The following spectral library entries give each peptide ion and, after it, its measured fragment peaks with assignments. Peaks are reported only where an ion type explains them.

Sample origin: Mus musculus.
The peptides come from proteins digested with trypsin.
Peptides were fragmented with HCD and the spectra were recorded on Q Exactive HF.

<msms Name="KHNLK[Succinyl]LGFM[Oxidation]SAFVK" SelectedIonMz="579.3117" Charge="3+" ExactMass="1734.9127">
<msms>
<pt mz="110.0715" intensity="22" annotation="H immonium"/>
<pt mz="120.0807" intensity="100" annotation="F immonium"/>
<pt mz="129.1022" intensity="43" annotation="y1-H2O"/>
<pt mz="130.0862" intensity="27" annotation="y1-NH3"/>
<pt mz="147.1125" intensity="44" annotation="y1"/>
<pt mz="246.1807" intensity="15" annotation="y2"/>
<pt mz="266.1601" intensity="13" annotation="b2"/>
<pt mz="306.1445" intensity="9" annotation="int. SAF"/>
<pt mz="352.1965" intensity="14" annotation="b5-H2O²⁺"/>
<pt mz="361.2058" intensity="8" annotation="b5²⁺"/>
<pt mz="393.2495" intensity="13" annotation="y3"/>
<pt mz="465.2895" intensity="8" annotation="a4"/>
<pt mz="493.2877" intensity="11" annotation="b4"/>
<pt mz="551.3199" intensity="24" annotation="y5"/>
<pt mz="634.3514" intensity="13" annotation="y6-CH4SO"/>
<pt mz="698.3524" intensity="15" annotation="y6"/>
<pt mz="703.3873" intensity="7" annotation="b5-H2O"/>
<pt mz="721.3956" intensity="14" annotation="b5"/>
<pt mz="838.4416" intensity="23" annotation="y8-CH4SO"/>
<pt mz="891.4967" intensity="8" annotation="b7"/>
<pt mz="902.4496" intensity="18" annotation="y8"/>
</msms>
</msms>
Confidence in the match: almost certain

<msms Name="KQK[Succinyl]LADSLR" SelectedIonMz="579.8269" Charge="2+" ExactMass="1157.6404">
<msms>
<pt mz="101.0710" intensity="26" annotation="Q immonium"/>
<pt mz="175.1191" intensity="81" annotation="y1"/>
<pt mz="239.1497" intensity="36" annotation="b2-H2O"/>
<pt mz="240.1334" intensity="45" annotation="b2-NH3"/>
<pt mz="375.2351" intensity="100" annotation="y3"/>
<pt mz="490.2628" intensity="26" annotation="y4"/>
<pt mz="561.2975" intensity="52" annotation="y5"/>
<pt mz="571.3134" intensity="35" annotation="prec-NH3²⁺"/>
<pt mz="674.3834" intensity="81" annotation="y6"/>
<pt mz="902.4935" intensity="64" annotation="y7"/>
<pt mz="1013.5240" intensity="20" annotation="y8-NH3"/>
<pt mz="1030.5565" intensity="45" annotation="y8"/>
</msms>
</msms>
Confidence in the match: almost certain

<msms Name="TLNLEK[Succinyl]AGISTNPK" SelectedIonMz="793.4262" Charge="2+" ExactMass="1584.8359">
<msms>
<pt mz="129.1022" intensity="49" annotation="y1-H2O"/>
<pt mz="130.0860" intensity="13" annotation="y1-NH3"/>
<pt mz="147.1123" intensity="24" annotation="y1"/>
<pt mz="187.1441" intensity="100" annotation="a2"/>
<pt mz="215.1387" intensity="58" annotation="b2"/>
<pt mz="226.1549" intensity="16" annotation="y2-H2O"/>
<pt mz="244.1655" intensity="70" annotation="y2"/>
<pt mz="312.1537" intensity="8" annotation="b3-NH3"/>
<pt mz="329.1814" intensity="49" annotation="b3"/>
<pt mz="357.1756" intensity="14" annotation="int. NLE"/>
<pt mz="358.2070" intensity="14" annotation="y3"/>
<pt mz="442.2667" intensity="12" annotation="b4"/>
<pt mz="508.2751" intensity="10" annotation="y9²⁺"/>
<pt mz="546.2894" intensity="40" annotation="y5"/>
<pt mz="716.3940" intensity="61" annotation="y7"/>
<pt mz="787.4329" intensity="46" annotation="y8"/>
<pt mz="1015.5361" intensity="24" annotation="y9"/>
<pt mz="1144.5804" intensity="19" annotation="y10"/>
</msms>
</msms>
Confidence in the match: almost certain

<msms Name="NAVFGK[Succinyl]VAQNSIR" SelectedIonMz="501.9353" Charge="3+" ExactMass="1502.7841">
<msms>
<pt mz="120.0806" intensity="63" annotation="F immonium"/>
<pt mz="158.0923" intensity="72" annotation="a2"/>
<pt mz="175.1190" intensity="100" annotation="y1"/>
<pt mz="186.0872" intensity="43" annotation="b2"/>
<pt mz="268.1287" intensity="16" annotation="b3-NH3"/>
<pt mz="285.1555" intensity="47" annotation="b3"/>
<pt mz="288.2027" intensity="14" annotation="y2"/>
<pt mz="375.2334" intensity="17" annotation="y3"/>
<pt mz="415.1967" intensity="17" annotation="b4-NH3"/>
<pt mz="489.2767" intensity="33" annotation="y4"/>
<pt mz="600.3112" intensity="18" annotation="y5-NH3"/>
<pt mz="617.3351" intensity="39" annotation="y5"/>
<pt mz="688.3721" intensity="59" annotation="y6"/>
<pt mz="787.4404" intensity="29" annotation="y7"/>
</msms>
</msms>
Confidence in the match: almost certain

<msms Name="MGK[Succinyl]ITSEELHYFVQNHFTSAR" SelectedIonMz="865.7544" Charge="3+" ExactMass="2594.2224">
<msms>
<pt mz="101.0715" intensity="15" annotation="Q immonium"/>
<pt mz="104.0532" intensity="15" annotation="M immonium"/>
<pt mz="110.0717" intensity="21" annotation="H immonium"/>
<pt mz="120.0811" intensity="100" annotation="F immonium"/>
<pt mz="175.1191" intensity="11" annotation="y1"/>
<pt mz="417.1801" intensity="92" annotation="b3"/>
<pt mz="434.2385" intensity="8" annotation="y4"/>
<pt mz="581.3018" intensity="10" annotation="y5"/>
<pt mz="718.3613" intensity="7" annotation="y6"/>
<pt mz="753.8685" intensity="7" annotation="y12²⁺"/>
<pt mz="754.3646" intensity="8" annotation="y12²⁺ iso1"/>
<pt mz="810.4007" intensity="7" annotation="y13²⁺"/>
<pt mz="832.4003" intensity="10" annotation="y7"/>
<pt mz="960.4609" intensity="11" annotation="y8"/>
<pt mz="982.9642" intensity="8" annotation="y16²⁺"/>
<pt mz="1033.4928" intensity="20" annotation="y17²⁺"/>
<pt mz="1059.5220" intensity="9" annotation="y9"/>
<pt mz="1090.0422" intensity="12" annotation="y18²⁺"/>
<pt mz="1206.5978" intensity="16" annotation="y10"/>
<pt mz="1369.6669" intensity="12" annotation="y11"/>
</msms>
</msms>
Confidence in the match: highly likely